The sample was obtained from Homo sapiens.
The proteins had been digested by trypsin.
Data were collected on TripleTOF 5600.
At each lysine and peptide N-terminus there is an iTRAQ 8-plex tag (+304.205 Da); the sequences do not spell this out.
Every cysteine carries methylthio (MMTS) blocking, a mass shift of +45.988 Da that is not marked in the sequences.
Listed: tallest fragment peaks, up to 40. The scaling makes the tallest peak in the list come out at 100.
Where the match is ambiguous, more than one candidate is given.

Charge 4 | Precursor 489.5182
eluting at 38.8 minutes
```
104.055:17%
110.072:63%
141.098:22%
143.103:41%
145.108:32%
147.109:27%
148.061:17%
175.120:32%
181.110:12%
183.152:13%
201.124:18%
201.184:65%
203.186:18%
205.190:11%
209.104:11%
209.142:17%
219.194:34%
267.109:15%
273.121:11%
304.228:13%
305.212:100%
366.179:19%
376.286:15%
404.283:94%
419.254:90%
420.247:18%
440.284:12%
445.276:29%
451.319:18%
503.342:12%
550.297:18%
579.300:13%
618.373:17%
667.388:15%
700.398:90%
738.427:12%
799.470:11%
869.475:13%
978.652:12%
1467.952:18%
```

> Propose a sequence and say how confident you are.
VVDLM[Oxidation]AHMASKE
Assignment confidence: probable
Competing matches: none

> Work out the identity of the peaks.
{"y(1)": 148.061, "y(3)": 667.388, "y(4)": 738.427, "y(5)": 869.475, "b(1)": 404.283, "b(2)": 503.342, "b(3)": 618.373, "a(1)": 376.286, "M immonium": 104.055, "H immonium": 110.072, "intact tag": 305.212}

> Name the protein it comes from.
Glyceraldehyde-3-phosphate dehydrogenase (GAPDH, P04406), residues 324 to 335.

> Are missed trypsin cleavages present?
1, C-terminal to K11.